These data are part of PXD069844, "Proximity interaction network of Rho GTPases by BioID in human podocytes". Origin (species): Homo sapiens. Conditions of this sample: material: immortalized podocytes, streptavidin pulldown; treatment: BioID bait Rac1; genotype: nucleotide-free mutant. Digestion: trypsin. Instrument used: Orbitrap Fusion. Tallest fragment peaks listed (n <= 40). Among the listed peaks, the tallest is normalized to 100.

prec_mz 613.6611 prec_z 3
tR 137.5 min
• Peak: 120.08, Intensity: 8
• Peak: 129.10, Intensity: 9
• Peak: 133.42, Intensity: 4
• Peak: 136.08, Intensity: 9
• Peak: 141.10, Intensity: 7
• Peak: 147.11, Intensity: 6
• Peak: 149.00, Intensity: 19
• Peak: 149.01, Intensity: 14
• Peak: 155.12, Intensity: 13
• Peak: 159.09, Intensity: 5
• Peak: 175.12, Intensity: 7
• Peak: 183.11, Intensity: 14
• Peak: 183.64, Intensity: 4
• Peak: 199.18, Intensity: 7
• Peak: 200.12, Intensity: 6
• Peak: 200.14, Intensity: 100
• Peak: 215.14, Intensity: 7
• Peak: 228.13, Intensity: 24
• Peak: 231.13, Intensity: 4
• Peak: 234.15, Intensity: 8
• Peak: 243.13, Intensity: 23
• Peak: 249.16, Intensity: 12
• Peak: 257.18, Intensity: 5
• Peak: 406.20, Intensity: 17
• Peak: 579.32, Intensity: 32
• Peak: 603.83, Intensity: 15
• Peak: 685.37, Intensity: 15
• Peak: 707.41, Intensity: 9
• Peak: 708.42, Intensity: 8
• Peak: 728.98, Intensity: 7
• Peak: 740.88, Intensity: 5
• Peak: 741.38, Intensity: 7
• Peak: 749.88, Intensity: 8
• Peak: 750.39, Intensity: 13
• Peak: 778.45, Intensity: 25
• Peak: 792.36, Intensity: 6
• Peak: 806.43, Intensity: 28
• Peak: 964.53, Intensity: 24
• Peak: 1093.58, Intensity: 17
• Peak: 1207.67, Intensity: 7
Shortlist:
1) NILEYLEWAKPFTSK, probability 0.99
Modified residues: none
Mass error: +0.0 ppm
Explained intensity: 74%
Bonds covered: 11 of 14
Protein: Serine/threonine-protein kinase MRCK alpha (CDC42BPA, Q5VT25)
Position in protein: 52-66
Protein's organism: Homo sapiens
Identified fragments: immonium F at 120.08 | y1-H2O at 129.10 | immonium Y at 136.08 | y1 at 147.11 | y3-H2O^2+ at 159.09 | a2 at 200.14 | internal LE-CO at 215.14 | b2 at 228.13 | y2 at 234.15 | internal LE at 243.13 | internal LEY at 406.20 | y5 at 579.32 | y10^2+ at 603.83 | y11^2+ at 685.37 | y6 at 707.41 | y12-H2O^2+ at 740.88 | y12-NH3^2+ at 741.38 | y12^2+ at 749.88 | y12^2+ iso1 at 750.39 | y7 at 778.45 | y13^2+ at 806.43 | y8 at 964.53 | y9 at 1093.58